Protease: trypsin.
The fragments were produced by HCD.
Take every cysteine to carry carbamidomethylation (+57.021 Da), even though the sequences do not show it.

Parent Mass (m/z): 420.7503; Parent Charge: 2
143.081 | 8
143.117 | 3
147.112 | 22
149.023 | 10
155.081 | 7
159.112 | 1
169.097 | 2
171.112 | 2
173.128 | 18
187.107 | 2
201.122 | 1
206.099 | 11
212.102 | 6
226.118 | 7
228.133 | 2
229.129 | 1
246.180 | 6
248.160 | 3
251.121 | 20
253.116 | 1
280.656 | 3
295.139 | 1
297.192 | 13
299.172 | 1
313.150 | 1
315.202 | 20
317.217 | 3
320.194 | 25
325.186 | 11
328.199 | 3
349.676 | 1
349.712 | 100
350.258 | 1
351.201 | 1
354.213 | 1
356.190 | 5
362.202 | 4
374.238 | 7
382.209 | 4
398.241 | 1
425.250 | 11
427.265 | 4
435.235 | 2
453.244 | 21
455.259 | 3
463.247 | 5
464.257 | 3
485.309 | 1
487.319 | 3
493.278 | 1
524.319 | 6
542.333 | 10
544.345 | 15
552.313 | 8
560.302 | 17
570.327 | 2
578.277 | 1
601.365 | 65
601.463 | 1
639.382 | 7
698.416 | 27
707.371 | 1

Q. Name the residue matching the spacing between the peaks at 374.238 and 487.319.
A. Difference 113.081, in line with leucine or isoleucine (L/I) (residue mass 113.084).

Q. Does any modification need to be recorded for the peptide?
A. No modifications to list.

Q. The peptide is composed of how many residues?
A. Number of residues: 10.

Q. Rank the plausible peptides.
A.
* AAPGGLGAVK: 99%

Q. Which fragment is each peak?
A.
* 349.712 = y8++
* 601.365 = y7
* 698.416 = y8
* 147.112 = y1
* 453.244 = internal-PGGLGA
* 544.345 = y6
* 325.186 = internal-PGGL
* 143.081 = b2
* 226.118 = internal-APG
* 374.238 = y4
* 155.081 = internal-PG
* 246.180 = y2
* 212.102 = internal-PGG
* 382.209 = internal-PGGLG
* 487.319 = y5
* 317.217 = y3
* 143.117 = internal-GL-CO
* 171.112 = internal-GL
* 228.133 = internal-GGL
* 169.097 = internal-AP
* 299.172 = internal-GLGA
Probably co-isolated: MFPTNTK (2+), giving y2 248.160, y3 362.202, y4 463.247, y5 560.302, y6 707.371